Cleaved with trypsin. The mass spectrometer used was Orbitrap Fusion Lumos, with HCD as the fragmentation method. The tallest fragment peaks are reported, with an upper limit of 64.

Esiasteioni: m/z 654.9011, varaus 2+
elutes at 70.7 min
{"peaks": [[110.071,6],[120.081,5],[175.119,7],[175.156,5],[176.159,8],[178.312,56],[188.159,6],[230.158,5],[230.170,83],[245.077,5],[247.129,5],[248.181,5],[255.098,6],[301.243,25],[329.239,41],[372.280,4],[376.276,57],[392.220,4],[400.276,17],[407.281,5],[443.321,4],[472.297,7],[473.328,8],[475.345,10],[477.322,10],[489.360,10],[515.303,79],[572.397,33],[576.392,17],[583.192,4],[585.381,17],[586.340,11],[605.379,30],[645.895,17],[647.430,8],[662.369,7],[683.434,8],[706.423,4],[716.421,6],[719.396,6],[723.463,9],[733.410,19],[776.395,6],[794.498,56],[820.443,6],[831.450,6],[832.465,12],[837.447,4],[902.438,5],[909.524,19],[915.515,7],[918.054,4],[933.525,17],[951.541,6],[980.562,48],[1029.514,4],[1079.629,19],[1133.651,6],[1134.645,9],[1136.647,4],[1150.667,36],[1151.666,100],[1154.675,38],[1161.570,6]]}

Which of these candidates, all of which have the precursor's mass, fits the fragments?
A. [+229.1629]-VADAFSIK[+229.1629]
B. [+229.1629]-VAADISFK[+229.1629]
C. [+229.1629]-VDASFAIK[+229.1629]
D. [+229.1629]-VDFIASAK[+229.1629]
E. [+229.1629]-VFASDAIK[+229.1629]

(A)
Matched b and y ion counts: 14 for A, 8 for B, 8 for C, 5 for D and 6 for E.

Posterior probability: 99%
Ions assigned: 376.276 y1 | 489.360 y2 | 576.392 y3 | 723.463 y4 | 794.498 y5 | 909.524 y6 | 980.562 y7 | 329.239 b1 | 400.276 b2 | 515.303 b3 | 586.340 b4 | 733.410 b5 | 820.443 b6 | 933.525 b7 | 915.515 b7-H2O | 301.243 a1 | 372.280 a2 | 645.895 precursor-H2O++ | 120.081 imm. F | 230.170 intact tag
Likely also present: [+229.1629]-EILMDESNVQPVK[+229.1629], 3+, precursor 654.03. Ions: 472.297 b2 | 475.345 y2 | 572.397 y3 | 585.381 b3 | 716.421 b4 | 831.450 b5 | 1161.570 b8